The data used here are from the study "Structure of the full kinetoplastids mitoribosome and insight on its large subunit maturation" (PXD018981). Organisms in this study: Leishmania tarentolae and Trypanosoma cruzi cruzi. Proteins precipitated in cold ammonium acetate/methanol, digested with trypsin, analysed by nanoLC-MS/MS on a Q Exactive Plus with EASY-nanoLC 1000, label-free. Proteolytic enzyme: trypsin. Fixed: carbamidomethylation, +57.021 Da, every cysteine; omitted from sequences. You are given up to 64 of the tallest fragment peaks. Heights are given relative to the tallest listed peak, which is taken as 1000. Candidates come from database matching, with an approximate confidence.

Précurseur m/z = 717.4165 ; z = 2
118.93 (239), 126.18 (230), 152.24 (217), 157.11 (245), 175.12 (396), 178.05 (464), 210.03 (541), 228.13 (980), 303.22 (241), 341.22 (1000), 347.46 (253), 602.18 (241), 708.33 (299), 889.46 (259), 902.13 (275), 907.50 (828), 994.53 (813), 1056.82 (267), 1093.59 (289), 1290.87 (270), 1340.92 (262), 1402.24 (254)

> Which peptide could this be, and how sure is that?
1. LNLVSPHVAAEKR (firm)

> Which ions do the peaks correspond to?
| m/z | ion |
|---|---|
| 157.11 | y1-H2O |
| 175.12 | y1 |
| 228.13 | b2 |
| 303.22 | y2 |
| 341.22 | b3 |
| 907.50 | y8 |
| 994.53 | y9 |

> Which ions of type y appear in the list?
y1, y2, y8 and y9.

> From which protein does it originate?
Uncharacterized protein (ECC02_004773, A0A7J6Y819, Trypanosoma cruzi), residues 645 to 657; it is shared, with other genes numbering 1.